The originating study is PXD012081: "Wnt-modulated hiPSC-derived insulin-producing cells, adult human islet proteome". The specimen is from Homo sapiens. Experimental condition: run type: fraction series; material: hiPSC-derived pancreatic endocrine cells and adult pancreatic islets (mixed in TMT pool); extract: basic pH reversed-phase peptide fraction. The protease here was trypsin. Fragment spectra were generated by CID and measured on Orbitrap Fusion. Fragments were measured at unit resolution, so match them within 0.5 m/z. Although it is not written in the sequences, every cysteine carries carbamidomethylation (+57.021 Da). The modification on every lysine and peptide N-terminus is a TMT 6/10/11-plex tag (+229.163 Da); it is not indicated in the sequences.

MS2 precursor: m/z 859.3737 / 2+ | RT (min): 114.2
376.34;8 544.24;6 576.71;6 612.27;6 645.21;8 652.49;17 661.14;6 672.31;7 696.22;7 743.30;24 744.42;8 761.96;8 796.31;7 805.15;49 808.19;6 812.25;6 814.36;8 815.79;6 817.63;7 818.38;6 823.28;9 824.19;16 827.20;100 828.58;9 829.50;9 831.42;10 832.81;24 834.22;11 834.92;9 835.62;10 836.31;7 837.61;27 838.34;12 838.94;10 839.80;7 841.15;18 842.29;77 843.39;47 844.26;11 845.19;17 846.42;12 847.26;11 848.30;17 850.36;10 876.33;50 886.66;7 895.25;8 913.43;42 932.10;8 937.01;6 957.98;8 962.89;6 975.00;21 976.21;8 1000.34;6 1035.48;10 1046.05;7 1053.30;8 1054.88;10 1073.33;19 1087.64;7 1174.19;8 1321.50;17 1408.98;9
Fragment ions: 544.24 y4; 645.21 y5 +T; 805.15 y6 +C; 876.33 y7 +A; 672.31 b4; 743.30 b5 +A; 842.29 b6 +V; 913.43 b7 +A; 1073.33 b8 +C; 1321.50 b10 +TF; 824.19 b6-H2O; 895.25 b7-H2O; 814.36 a6; 850.36 precursor-H2O^2; 744.42 b5 isotope; 843.39 b6 isotope
Best hit: EDPTAVACTFSCM (99%)
PTMs: only the fixed ones | Chemical formula: C68[13C]4H113N16[15N]O25S3 | Bonds covered: 7 of 12 | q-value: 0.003 | Protein: Coatomer subunit gamma-1 (COPG1, Q9Y678) | Location: 715-727 | Taxon: Homo sapiens | Precursor neutral mass: 1716.733 Da | Termini: one end was not made by the enzyme | Stretches of unproven order: E1-T4, S11-M13